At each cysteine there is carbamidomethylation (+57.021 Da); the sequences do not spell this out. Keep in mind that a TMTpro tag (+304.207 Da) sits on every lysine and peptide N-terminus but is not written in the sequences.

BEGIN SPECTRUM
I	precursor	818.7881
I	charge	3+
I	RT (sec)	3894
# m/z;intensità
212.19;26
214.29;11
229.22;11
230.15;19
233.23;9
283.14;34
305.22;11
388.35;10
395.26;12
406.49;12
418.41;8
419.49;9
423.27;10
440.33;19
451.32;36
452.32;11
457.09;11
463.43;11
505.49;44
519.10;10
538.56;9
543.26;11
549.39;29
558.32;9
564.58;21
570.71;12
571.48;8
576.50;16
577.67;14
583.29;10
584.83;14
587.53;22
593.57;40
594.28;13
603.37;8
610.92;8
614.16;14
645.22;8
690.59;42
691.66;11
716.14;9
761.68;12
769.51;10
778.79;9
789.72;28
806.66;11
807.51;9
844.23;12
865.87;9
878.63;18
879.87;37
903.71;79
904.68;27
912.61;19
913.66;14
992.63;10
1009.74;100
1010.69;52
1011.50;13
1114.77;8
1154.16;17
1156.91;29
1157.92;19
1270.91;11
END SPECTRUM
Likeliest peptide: TGINVNPNALFPPVEFPAPR [99%]
Modified residues: only the fixed ones; Monoisotopic mass: 2453.3392 Da; Intensity explained: 50%; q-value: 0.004; From protein: Fatty acid synthase (Fasn, P19096); Residues: 806-825; Stretches of unproven order: P7-N8, P13-E15, P17-R20
Fragment matches: 406.49 b(1); 440.33 y(4); 457.09 y(8) 2+; 463.43 b(2); 505.49 y(9) 2+; 576.50 b(3); 587.53 y(5); 593.57 b(9) 2+; 690.59 b(4); 691.66 b(4) iso1; 761.68 a(5); 789.72 b(5); 903.71 b(6); 904.68 b(6) iso1; 912.61 y(8); 1009.74 y(9); 1010.69 y(9) iso1; 1114.77 b(8); 1156.91 y(10); 1157.92 y(10) iso1

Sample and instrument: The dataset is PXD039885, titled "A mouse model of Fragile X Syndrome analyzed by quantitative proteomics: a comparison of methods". The analysed material came from Mus musculus. Sample conditions: material: cerebellum; tmt mix: wild type and Fmr1 knockout. For digestion, trypsin was used. Instrument = Orbitrap Eclipse; fragmentation = HCD. The fragment scans are low resolution (about ±0.5 m/z).